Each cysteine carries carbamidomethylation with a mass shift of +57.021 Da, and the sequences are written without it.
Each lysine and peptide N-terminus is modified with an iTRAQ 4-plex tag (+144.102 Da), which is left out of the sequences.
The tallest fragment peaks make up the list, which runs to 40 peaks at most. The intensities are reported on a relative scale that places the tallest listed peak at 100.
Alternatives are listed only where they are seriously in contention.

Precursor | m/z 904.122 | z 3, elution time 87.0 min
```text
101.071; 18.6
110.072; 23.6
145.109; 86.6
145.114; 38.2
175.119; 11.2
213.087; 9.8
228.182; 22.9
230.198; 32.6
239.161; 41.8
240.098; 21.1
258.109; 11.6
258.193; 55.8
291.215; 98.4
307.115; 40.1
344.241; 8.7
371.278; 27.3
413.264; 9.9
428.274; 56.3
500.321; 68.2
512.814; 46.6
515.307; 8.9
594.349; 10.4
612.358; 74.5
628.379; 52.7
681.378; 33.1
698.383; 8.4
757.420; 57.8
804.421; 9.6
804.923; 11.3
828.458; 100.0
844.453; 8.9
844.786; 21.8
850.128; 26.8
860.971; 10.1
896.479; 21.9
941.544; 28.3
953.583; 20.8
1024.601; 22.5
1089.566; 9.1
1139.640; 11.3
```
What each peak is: imm. Q 101.071, imm. H 110.072, cleaved tag 145.109, a1 230.198, int EQ-H2O 240.098, int EQ 258.109, b1 258.193, y1 291.215, int AK 344.241, b2 371.278, y2 428.274, b3 500.321, y7-H3PO4++ 512.814, y3 515.307, y4-H2O 594.349, y4 612.358, b4 628.379, y5-H3PO4 681.378, y10-H3PO4++ 698.383, b5 757.420, b6 828.458, b7 941.544, y6-H3PO4 953.583, y8-H3PO4 1139.640
Top candidate: LLEQEALM[Oxidation]EQQDAKS[Phospho]PSHK [0.99]
Mods: oxidation on M8 and phosphorylation on S15; Calculated monoisotopic mass: 2709.3410 Da; Explained intensity: 75%; Bonds covered: 11 of 18; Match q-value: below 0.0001; Species: Mus musculus; Order not shown by the fragments: M8-S15

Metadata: Sample species: Mus musculus. Experimental condition: material: primary astrocytes; extract: singly phosphorylated peptides; fraction: 2. Digestion: trypsin. Measurements were performed with Q Exactive as the instrument.